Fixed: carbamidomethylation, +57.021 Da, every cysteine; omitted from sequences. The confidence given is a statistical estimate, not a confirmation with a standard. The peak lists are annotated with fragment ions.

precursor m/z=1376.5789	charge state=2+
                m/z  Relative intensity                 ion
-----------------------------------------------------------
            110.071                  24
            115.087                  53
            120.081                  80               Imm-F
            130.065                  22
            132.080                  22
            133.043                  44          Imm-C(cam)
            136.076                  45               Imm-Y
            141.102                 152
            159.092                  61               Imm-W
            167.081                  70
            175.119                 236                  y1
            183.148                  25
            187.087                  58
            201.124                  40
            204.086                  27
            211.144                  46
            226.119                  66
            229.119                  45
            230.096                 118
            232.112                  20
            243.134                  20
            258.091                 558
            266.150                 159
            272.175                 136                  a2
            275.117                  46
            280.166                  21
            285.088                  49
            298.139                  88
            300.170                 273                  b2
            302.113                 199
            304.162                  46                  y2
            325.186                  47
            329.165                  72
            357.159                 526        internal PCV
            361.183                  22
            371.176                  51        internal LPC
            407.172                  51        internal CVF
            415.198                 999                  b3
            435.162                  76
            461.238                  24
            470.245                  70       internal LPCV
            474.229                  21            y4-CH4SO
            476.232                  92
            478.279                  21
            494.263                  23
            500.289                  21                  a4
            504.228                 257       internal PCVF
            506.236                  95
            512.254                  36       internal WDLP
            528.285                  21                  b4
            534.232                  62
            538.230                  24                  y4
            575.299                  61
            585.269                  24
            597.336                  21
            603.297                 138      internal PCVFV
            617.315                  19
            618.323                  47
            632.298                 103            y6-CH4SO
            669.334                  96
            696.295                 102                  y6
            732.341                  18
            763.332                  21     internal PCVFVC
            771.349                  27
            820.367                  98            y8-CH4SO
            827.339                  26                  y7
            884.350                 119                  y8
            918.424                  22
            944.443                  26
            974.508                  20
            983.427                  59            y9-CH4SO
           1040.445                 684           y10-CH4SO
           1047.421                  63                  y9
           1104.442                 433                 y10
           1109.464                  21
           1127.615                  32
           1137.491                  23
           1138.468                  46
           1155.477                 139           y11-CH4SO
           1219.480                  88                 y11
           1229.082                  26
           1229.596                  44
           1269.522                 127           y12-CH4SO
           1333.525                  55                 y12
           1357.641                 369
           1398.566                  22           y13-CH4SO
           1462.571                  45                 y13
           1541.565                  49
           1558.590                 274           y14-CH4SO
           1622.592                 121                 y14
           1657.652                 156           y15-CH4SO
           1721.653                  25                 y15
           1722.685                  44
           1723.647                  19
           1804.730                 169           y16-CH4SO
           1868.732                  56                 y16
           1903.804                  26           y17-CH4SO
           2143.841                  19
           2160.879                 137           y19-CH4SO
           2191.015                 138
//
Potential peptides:
  LWDLPCVFVCENN[Deamidated]GYGMGTSM[Oxidation]ER: very strong
Chemical formula: C117H174N30O39S4; Intensity explained: 63%; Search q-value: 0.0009; Protein: Pyruvate dehydrogenase E1 component subunit alpha (LOC118271154, A0A9R0D773); Organism: Spodoptera frugiperda; Precursor neutral mass: 2751.143 Da

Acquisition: The study's record names Spodoptera frugiperda and Trichoplusia ni. Experimental condition: strain: Sf21; material: cells; extract: tryptic peptides, high pH reversed-phase prefractionated; method: MaxQuant Andromeda peak list, HCD FTMS. The digestion used trypsin. The peak lists were processed by MaxQuant, which moves fragments of known charge to their 1+ m/z.